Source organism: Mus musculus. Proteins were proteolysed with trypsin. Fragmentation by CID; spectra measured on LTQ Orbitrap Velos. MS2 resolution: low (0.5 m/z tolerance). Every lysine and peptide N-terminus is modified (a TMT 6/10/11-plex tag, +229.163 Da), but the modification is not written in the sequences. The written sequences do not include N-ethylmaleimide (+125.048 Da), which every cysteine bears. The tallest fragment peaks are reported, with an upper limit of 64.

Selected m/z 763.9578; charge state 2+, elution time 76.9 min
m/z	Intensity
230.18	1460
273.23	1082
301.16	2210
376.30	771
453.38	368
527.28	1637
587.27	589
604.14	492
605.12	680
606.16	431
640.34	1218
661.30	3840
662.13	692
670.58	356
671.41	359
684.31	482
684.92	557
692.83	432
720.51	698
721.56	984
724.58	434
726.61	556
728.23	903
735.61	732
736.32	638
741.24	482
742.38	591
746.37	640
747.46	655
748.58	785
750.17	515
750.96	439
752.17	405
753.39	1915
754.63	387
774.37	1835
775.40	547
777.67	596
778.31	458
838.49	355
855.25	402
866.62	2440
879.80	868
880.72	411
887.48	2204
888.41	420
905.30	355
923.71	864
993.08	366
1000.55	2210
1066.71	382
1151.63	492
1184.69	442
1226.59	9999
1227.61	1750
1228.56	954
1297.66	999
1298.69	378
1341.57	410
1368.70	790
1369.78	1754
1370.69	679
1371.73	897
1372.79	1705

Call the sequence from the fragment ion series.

The precursor, m/z 763.9578 with charge state 2+, has neutral mass 1525.901 Da.

In the y series, reading runs from the C-terminus and begins at water plus a proton (19.018):
y1 376.30: +357.28 = K(+229.16)
y3 661.30: +285.00 = a gap consistent with C(+125.05) + G, or E + R, or V + W
y4 774.37: +113.07 = L/I
y5 887.48: +113.11 = L/I
y6 1000.55: +113.07 = L/I
y8 1226.59: +226.04 = a gap consistent with E + P, or L/I + L/I
From the final y ion to the whole peptide (MH+): 300.32 = A with the terminal +229.16

b ladder, starting at 1.007 for a proton, read from the N-terminus:
b1 301.16: +300.15 = A with the terminal +229.16
b3 527.28: +226.12 = a gap consistent with E + P, or L/I + L/I
b4 640.34: +113.06 = L/I
b5 753.39: +113.05 = L/I
b6 866.62: +113.23 = L/I
b7 923.71: +57.09 = G
b8 1151.63: +227.92 = C(+125.05)
Taking water and the last b ion from MH+ leaves 357.27 = K(+229.16)

Partial sequence: A<226.12>LLLGCK. L is written for L/I.

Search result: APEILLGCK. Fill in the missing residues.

PE accounts for the 226.12 gap (calc. 226.095).
Its calculated mass is 1525.894 Da, and the precursor gives 1525.901.

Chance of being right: 99%
Peak identities: y1 376.30 | y3 661.30 | y4 774.37 | y5 887.48 | y6 1000.55 | y8 1226.59 | b1 301.16 | b3 527.28 | b4 640.34 | b5 753.39 | b6 866.62 | b7 923.71 | b8 1151.63 | y2-NH3 587.27 | a1 273.23 | a6 838.49 | y3 isotope 662.13 | y4 isotope 775.40 | y5 isotope 888.41 | y8 isotope 1227.61